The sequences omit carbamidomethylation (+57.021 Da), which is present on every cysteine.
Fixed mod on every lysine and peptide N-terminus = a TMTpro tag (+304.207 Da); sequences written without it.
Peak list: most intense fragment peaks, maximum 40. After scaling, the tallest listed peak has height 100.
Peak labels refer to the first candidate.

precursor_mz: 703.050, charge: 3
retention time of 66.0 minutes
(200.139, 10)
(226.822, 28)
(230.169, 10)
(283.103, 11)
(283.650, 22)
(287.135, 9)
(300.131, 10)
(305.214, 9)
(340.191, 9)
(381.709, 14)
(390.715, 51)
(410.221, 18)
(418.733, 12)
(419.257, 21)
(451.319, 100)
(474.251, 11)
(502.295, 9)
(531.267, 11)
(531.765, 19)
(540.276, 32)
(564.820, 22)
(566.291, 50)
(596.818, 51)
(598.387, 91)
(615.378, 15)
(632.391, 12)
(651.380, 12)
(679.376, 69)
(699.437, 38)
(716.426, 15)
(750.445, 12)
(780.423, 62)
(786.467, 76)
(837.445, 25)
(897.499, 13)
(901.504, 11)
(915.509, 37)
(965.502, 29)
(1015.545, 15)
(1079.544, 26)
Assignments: y1 +K 451.319 | y2 +F 598.387 | y3 +T 699.437 | y4 +S 786.467 | y5 +E 915.509 | b1 +N 419.257 | b2 +M[+15.9949] 566.291 | b3 +L 679.376 | b4 +T 780.423 | b5 +G 837.445 | b6 +Q 965.502 | b7 +N 1079.544 | y5-H2O 897.499 | b2-CH4SO 502.295 | b3-CH4SO 615.378 | b4-CH4SO 716.426 | b6-CH4SO 901.504 | b7-CH4SO 1015.545 | a3 651.380 | int. TGQ 287.135 | int. GQN 300.131 | intact tag 305.214
Peptide: NM[+15.9949]LTGQNLESTFK [0.99]
Molecular formula: C79[13C]14H153N19[15N]4O29S; Explained intensity: 68%; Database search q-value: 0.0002; Species: Bdellovibrio bacteriovorus; Precursor neutral mass: 2106.128 Da; Order taken from the database: none

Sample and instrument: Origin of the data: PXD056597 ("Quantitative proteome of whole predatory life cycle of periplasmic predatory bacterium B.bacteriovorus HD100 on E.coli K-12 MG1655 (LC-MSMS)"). Species of origin: Bdellovibrio bacteriovorus HD100. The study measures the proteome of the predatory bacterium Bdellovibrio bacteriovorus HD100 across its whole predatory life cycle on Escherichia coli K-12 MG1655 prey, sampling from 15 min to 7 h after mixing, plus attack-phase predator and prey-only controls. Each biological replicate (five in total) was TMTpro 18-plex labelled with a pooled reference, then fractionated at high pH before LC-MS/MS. Conditions of this sample: strain: HD100 and K-12 MG1655; material: cell pellet; genotype: wild type; medium: Ca/HEPES buffer. The protease used was trypsin. Data were collected on Orbitrap Fusion Lumos.